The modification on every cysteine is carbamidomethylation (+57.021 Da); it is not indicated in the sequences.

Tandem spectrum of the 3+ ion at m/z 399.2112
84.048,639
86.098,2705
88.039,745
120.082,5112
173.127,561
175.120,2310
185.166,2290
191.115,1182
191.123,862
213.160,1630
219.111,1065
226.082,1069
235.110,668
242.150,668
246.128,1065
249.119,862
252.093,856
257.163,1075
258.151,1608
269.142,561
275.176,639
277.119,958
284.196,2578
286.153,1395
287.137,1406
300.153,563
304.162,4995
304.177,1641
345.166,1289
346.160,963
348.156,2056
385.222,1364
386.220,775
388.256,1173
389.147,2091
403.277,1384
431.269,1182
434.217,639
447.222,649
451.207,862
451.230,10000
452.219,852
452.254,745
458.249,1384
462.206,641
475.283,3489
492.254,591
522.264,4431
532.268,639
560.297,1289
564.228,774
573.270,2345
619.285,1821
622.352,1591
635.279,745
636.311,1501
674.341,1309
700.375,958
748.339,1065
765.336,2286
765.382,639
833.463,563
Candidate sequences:
1) IVAFENAFER (confidence 90%)
Mods: none | Molecular formula: C55H82N14O16 | Bonds covered: 8 of 9 | Source protein: General vesicular transport factor p115 (USO1, O60763) | Species: Homo sapiens | Precursor neutral mass: 1194.612 Da
Marked peaks: 86.098 imm(L/I), 120.082 imm(F), 175.120 y1, 185.166 a2, 213.160 b2, 219.111 internal AF, 277.119 internal FE, 284.196 b3, 286.153 y2-H2O, 287.137 y2-NH3, 304.162 y2, 348.156 internal AFE, 431.269 b4, 447.222 internal VAFE, 451.230 y3, 522.264 y4, 560.297 b5, 619.285 y5-NH3, 636.311 y5, 674.341 b6, 748.339 y6-NH3

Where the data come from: Sample source (organism): Homo sapiens. For digestion, trypsin was used. Mass spectrometer: TripleTOF 5600.